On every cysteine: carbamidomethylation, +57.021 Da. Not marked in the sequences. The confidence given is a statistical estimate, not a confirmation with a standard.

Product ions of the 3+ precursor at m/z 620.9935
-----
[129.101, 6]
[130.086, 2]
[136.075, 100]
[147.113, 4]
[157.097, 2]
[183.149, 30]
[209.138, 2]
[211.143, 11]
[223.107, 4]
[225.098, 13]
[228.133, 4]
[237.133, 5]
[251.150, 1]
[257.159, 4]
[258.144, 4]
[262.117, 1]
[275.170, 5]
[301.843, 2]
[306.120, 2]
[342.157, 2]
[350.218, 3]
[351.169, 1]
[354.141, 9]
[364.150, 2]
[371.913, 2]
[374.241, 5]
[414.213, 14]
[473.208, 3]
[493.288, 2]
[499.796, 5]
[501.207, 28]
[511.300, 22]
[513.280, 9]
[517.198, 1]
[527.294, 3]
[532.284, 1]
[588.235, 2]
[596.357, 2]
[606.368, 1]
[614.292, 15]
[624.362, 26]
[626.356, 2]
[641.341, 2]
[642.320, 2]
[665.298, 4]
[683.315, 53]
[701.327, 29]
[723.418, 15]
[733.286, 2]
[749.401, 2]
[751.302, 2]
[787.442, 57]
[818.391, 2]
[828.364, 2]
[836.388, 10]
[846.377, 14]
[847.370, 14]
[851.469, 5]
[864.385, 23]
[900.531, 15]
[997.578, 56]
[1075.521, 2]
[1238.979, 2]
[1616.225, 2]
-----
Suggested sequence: HSEFISYPIYLHVQK
Chance of being right: 99%
Modifications: none
Mass error: +0.9 ppm
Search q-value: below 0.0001
Species: Sordaria macrospora
Order taken from the database: H1-S2, Y10-L11
Marked peaks: 129.101 is y1-H2O, 130.086 is y1-NH3, 136.075 is imm(Y), 147.113 is y1, 183.149 is int(PI-CO), 209.138 is int(HV-CO), 211.143 is int(PI), 225.098 is b2, 228.133 is int(VQ), 237.133 is int(HV), 251.150 is int(LH), 257.159 is y2-H2O, 258.144 is y2-NH3, 275.170 is y2, 342.157 is b6-H2O++, 350.218 is int(LHV), 351.169 is b6++, 354.141 is b3, 364.150 is int(SEF), 374.241 is y3, 414.213 is int(YLH), 493.288 is y4-H2O, 501.207 is b4, 511.300 is y4, 513.280 is int(YLHV), 527.294 is int(IYLH), 614.292 is b5, 683.315 is b6-H2O, 701.327 is b6, 723.418 is int(PIYLHV), 787.442 is y6, 836.388 is a7, 846.377 is b7-H2O, 864.385 is b7, 900.531 is y7, 997.578 is y8

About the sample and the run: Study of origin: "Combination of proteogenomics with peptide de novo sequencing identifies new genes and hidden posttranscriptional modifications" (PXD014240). Biological source: Sordaria macrospora. Recorded for this sample: strain: R19027 (wild type); genotype: wild type; genome: PRJNA391581; material: mycelium; time: 7 days; medium: BMM liquid medium; method: trypsin digestion, pH 8. Peptides were generated by digestion with trypsin.